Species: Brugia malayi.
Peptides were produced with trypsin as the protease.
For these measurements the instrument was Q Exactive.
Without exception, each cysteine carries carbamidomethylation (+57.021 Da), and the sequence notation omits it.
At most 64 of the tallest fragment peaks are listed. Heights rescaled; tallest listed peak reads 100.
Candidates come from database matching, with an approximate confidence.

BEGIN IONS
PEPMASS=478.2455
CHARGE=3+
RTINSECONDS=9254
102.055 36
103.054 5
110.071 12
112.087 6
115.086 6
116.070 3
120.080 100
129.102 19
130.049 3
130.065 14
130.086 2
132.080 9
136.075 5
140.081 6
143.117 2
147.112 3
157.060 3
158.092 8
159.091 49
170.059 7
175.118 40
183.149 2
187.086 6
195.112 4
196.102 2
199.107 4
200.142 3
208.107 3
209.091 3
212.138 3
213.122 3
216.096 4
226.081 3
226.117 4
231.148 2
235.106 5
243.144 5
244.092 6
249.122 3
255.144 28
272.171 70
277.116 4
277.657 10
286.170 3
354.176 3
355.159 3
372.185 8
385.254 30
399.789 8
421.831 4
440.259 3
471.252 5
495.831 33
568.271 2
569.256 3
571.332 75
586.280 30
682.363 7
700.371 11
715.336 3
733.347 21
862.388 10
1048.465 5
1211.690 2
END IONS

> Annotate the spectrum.
ion	m/z
immonium F	120.080
y4	571.332
y2	272.171
immonium W	159.091
y1	175.118
immonium E	102.055
y3	385.254
b5	586.280
y2-NH3	255.144
b6	733.347
y5	700.371
b7	862.388
y4-NH3^2+	277.657
b3	372.185
y1-NH3	158.092
y5-H2O	682.363
NE internal	244.092
immonium R-NH3	112.087
b8	1048.465
b2	243.144
b4	471.252
FE internal	277.116
b2-NH3	226.117
NE-CO internal	216.096
b3-NH3	355.159
y4^2+	286.170
NE-H2O internal	226.081
b3-H2O	354.176
b5-NH3	569.256
b6-H2O	715.336
FE-CO internal	249.122
b5-H2O	568.271

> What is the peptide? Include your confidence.
- KNEVDFEWIPR, 99%

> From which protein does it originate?
Translocon-associated protein subunit alpha (bma-trap-1, A0A0I9N7M7), residues 242 to 252.

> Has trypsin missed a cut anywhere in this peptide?
1, on the C-terminal side of K1.

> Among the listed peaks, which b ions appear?
b2, b3, b4, b5, b6, b7 and b8.